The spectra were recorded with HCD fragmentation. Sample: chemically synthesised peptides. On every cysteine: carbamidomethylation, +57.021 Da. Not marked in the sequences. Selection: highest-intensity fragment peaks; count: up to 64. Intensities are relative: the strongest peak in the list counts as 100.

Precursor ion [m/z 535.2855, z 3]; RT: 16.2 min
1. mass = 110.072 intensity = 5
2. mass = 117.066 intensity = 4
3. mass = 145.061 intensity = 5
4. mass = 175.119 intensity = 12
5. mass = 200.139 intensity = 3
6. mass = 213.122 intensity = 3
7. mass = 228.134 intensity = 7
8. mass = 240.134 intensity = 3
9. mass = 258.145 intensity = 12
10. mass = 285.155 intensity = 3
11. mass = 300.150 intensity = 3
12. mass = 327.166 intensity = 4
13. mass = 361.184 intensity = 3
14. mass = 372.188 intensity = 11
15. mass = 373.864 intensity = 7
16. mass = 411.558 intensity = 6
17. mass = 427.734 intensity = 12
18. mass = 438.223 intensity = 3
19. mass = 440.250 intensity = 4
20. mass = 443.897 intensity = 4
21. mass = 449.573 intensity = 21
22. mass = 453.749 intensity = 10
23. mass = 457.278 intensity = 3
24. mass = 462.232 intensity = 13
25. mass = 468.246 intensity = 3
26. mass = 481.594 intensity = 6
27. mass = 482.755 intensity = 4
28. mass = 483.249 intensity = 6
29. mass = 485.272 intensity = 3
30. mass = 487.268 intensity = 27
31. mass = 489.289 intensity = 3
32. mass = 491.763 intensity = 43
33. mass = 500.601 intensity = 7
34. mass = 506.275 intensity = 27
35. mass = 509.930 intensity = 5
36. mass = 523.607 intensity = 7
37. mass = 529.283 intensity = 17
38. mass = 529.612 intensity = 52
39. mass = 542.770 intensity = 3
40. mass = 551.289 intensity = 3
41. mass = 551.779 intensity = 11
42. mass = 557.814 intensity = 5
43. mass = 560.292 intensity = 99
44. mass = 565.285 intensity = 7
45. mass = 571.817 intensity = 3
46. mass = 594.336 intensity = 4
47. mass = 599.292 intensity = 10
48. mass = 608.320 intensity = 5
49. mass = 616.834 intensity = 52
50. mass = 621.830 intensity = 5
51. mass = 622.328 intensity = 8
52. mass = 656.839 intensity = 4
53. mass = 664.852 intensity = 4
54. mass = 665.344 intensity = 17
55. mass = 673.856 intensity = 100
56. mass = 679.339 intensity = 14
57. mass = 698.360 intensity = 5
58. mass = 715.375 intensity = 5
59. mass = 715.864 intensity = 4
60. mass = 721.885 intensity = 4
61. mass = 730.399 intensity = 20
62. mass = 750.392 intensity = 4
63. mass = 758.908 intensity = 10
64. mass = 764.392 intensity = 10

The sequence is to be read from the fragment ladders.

The neutral mass calculated from the precursor m/z 535.2855 and charge 3+ is 1602.835 Da.

Starting from water plus a proton (19.018), the y series reads from the C-terminus:
y1 175.119: +156.101 = R
y? 361.184: +186.065 = a mass that would fit W, or A + D, or E + G
y? 462.232: +101.048 = T
y? 599.292: +137.060 = H
y? 698.360: +99.068 = V
The last y ion falls 905.48 short of MH+, which corresponds to an unassigned stretch

b fragments, read from the N-terminus, starting with one proton (1.007):
b2 145.061: +144.054 = a mass that would fit G + S
b3 258.145: +113.084 = L/I
b4 372.188: +114.043 = N
b5 485.272: +113.084 = L/I
b6 622.328: +137.056 = H
b7 750.392: +128.064 = Q

b 750.392 plus y 698.360 differs from the neutral mass plus two protons by 156.10 = R

Putting the steps together: [144.054 Da]LNLHQRVHT[186.065 Da]R. This is not a full sequence. I and L are not distinguished.

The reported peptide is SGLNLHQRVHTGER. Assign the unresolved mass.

Gap 144.054 -> SG (144.053)
Gap 186.065 -> GE (186.064)
The whole peptide comes to 1602.834 Da, against 1602.835 measured.

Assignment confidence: 99%
Peak labels: {"175.12": "y(1)", "361.18": "y(3)", "462.23": "y(4)", "599.29": "y(5)", "300.15": "y(5) 2+", "698.36": "y(6)", "427.73": "y(7) 2+", "491.76": "y(8) 2+", "560.29": "y(9) 2+", "616.83": "y(10) 2+", "673.86": "y(11) 2+", "449.57": "y(11) 3+", "730.40": "y(12) 2+", "487.27": "y(12) 3+", "758.91": "y(13) 2+", "506.28": "y(13) 3+", "145.06": "b(2)", "258.15": "b(3)", "372.19": "b(4)", "485.27": "b(5)", "622.33": "b(6)", "750.39": "b(7)", "453.75": "b(8) 2+", "571.82": "b(10) 2+", "715.38": "b(13) 2+", "482.76": "y(8)-H2O 2+", "483.25": "y(8)-NH3 2+", "551.29": "y(9)-H2O 2+", "551.78": "y(9)-NH3 2+", "608.32": "y(10)-NH3 2+", "664.85": "y(11)-H2O 2+", "665.34": "y(11)-NH3 2+", "721.89": "y(12)-NH3 2+", "240.13": "b(3)-H2O", "468.25": "b(5)-NH3", "117.07": "a(2)", "457.28": "a(5)", "594.34": "a(6)", "529.28": "parent-H2O 3+", "529.61": "parent-NH3 3+", "200.14": "int. LN-CO", "228.13": "int. LN", "285.16": "int. GLN", "110.07": "imm H"}